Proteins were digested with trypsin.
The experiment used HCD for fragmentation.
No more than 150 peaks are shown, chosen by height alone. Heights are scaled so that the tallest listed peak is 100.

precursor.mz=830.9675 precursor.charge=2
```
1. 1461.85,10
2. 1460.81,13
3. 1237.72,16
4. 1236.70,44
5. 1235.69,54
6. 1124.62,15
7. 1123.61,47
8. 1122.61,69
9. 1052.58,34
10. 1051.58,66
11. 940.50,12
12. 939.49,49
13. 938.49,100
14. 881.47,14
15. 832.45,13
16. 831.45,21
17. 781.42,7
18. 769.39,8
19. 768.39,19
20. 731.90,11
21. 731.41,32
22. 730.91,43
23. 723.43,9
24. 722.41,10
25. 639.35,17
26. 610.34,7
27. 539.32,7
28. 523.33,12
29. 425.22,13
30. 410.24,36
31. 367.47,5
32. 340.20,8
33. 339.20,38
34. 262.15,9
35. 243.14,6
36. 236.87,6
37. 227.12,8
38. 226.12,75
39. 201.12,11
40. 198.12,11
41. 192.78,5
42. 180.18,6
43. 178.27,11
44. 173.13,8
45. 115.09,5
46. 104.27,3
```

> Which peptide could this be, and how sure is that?
VTPQLALGLETLYSR (99%)

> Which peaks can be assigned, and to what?
173.13,a2
198.12,internal-PQ-CO
201.12,b2
226.12,internal-PQ
227.12,internal-PQ isotope
262.15,y2
339.20,internal-PQL
410.24,internal-PQLA
425.22,y3
523.33,internal-PQLAL
539.32,b5
610.34,b6
639.35,y5
722.41,y13-NH3++
723.43,b7
730.91,y13++
731.41,y13++ isotope
768.39,y6
769.39,y6 isotope
781.42,y14++
881.47,y7
938.49,y8
939.49,y8 isotope
940.50,y8 2nd isotope
1051.58,y9
1052.58,y9 isotope
1122.61,y10
1123.61,y10 isotope
1124.62,y10 2nd isotope
1235.69,y11
1236.70,y11 isotope
1460.81,y13

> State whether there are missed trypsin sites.
No missed sites.

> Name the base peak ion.
That peak, m/z 938.49, is y8: the last 8 residues (GLETLYSR), charge 1+.